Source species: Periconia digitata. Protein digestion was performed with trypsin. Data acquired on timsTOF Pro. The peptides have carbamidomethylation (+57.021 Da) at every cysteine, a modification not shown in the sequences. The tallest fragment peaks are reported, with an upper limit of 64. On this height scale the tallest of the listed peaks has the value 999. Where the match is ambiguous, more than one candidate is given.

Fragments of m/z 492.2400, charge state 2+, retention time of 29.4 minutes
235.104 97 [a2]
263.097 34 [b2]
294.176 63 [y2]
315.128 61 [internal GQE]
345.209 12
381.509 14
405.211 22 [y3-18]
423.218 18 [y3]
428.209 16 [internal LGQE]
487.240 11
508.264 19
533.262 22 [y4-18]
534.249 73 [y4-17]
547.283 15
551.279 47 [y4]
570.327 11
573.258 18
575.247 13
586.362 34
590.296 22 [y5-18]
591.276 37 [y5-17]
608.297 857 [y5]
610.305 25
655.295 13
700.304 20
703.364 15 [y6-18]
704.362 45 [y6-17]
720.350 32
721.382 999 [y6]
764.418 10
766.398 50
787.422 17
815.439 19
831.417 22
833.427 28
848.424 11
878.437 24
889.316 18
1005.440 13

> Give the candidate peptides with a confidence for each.
DFLGQEFK (near certain)

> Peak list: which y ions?
y2, y3, y4, y5 and y6.

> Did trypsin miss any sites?
Missed sites: 0.

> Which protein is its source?
Uncharacterized protein (PDIGIT_LOCUS10910, A0A9W4UKS9), residues 79 to 86.

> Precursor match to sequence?
m/z calculated: 492.2453. Resulting error: -10.7 ppm.